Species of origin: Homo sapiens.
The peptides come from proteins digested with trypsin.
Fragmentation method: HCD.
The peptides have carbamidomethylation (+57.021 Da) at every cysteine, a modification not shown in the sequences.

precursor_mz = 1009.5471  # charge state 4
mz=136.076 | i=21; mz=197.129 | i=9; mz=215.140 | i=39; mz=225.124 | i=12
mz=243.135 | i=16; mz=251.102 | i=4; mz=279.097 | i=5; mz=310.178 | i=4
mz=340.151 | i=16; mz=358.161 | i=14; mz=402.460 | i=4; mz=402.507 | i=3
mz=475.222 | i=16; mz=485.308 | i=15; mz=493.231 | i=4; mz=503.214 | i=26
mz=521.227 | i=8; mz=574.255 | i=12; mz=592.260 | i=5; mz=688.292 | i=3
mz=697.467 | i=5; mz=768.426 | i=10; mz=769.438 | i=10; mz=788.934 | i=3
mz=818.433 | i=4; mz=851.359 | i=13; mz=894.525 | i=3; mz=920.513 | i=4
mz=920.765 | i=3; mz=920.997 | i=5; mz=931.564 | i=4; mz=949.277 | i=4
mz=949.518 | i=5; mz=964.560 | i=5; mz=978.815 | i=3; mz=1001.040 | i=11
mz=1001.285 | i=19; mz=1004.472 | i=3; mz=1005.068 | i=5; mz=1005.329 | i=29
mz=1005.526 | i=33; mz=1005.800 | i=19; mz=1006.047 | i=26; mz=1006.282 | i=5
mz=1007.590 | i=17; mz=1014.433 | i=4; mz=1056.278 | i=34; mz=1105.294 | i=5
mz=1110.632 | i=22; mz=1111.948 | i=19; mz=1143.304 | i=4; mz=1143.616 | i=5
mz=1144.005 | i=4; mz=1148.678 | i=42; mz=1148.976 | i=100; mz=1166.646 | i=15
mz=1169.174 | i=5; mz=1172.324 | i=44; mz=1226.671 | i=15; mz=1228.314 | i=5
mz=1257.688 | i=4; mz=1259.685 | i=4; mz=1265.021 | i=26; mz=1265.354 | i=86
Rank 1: EIDYANYFQTLIEVQAEYHRKSLTLLQAVLPQIK
Reliability: highly likely
Elemental formula: C186H292N46O54
Monoisotopic mass: 4034.1517 Da
Cleavages seen: 9 of 33
Protein match: Rho GTPase-activating protein 44 (ARHGAP44, Q17R89)
Position in protein: 208-241
Peaks accounted for: 1265.354: y32^3+ isotope, 1172.324: y30^3+, 215.140: a2, 1056.278: y27^3+, 1265.021: y32^3+, 503.214: b4-18, 1110.632: y28^3+, 136.076: imm(Y), 243.135: b2, 340.151: b3-18, 485.308: y4, 1226.671: y31^3+, 358.161: b3, 851.359: b7-18, 225.124: b2-18, 574.255: b5-18, 521.227: b4, 592.260: b5, 697.467: y6, 964.560: y25^3+, 493.231: a4, 688.292: b6-18